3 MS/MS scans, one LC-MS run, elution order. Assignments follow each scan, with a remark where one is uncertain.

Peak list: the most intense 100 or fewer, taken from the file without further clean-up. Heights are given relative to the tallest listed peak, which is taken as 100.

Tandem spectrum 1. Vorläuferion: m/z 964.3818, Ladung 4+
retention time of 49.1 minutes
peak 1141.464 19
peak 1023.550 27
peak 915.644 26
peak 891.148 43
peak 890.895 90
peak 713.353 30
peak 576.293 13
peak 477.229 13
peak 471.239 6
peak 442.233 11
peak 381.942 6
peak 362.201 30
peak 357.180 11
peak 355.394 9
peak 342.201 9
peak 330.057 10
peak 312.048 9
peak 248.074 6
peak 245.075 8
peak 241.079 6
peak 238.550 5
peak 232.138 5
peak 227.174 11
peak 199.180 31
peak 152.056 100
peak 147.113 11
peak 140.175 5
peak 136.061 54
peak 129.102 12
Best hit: unidentified

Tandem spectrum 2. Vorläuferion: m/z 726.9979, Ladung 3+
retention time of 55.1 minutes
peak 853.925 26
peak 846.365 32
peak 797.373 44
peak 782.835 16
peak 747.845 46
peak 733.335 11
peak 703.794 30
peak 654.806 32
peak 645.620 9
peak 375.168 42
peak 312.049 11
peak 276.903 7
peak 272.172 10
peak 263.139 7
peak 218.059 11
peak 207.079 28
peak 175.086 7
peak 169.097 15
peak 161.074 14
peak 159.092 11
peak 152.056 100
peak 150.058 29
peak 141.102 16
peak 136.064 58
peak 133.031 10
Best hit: LSSESHHGGS(ph)PIHWVLPAGM (prob. 55%); else LS(ph)SESHHGGSPIHWVLPAGM (prob. 10%); else LSSES(ph)HHGGSPIHWVLPAGM (prob. 10%); else LSS(ph)ESHHGGSPIHWVLPAGM (prob. 10%)
The peaks do not settle the modification site.
Protein match: YTH domain-containing protein 1 (YTHDC1, Q96MU7) | Location: 415-434 | Species: Homo sapiens
Peak identities for the first candidate: 141.10 = int. PA-CO | 150.06 = y1 | 159.09 = W immonium | 169.10 = int. PA | 207.08 = y2 | 375.17 = y4 | 654.81 = b13-H3PO4++ | 703.79 = b13++ | 747.85 = b14-H3PO4++ | 797.37 = b15-H3PO4++ | 846.37 = b15++ | 853.93 = b16-H3PO4++

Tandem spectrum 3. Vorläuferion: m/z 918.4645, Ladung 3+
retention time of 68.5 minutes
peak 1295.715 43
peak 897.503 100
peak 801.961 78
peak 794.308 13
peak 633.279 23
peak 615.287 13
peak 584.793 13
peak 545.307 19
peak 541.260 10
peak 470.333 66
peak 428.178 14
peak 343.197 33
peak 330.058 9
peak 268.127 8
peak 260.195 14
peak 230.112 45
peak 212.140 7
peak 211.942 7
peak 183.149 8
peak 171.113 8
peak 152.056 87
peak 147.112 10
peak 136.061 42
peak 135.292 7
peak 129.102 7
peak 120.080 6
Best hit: TQLWASEPGTPPLPT(ph)SLPSQN(deam)PILK (prob. 55%); else TQLWASEPGTPPLPT(ph)SLPSQ(deam)NPILK (prob. 15%); else something else (prob. 30%)
Peak identities for the first candidate: 129.10 = y1-H2O | 147.11 = y1 | 230.11 = b2 | 260.20 = y2 | 343.20 = b3 | 428.18 = int. PSQN(deam) | 470.33 = y4 | 897.50 = y8

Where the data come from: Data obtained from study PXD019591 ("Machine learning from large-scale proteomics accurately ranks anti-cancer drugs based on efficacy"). The biological material was derived from Homo sapiens. The proteins had been digested by trypsin. Instrument | Q Exactive Plus.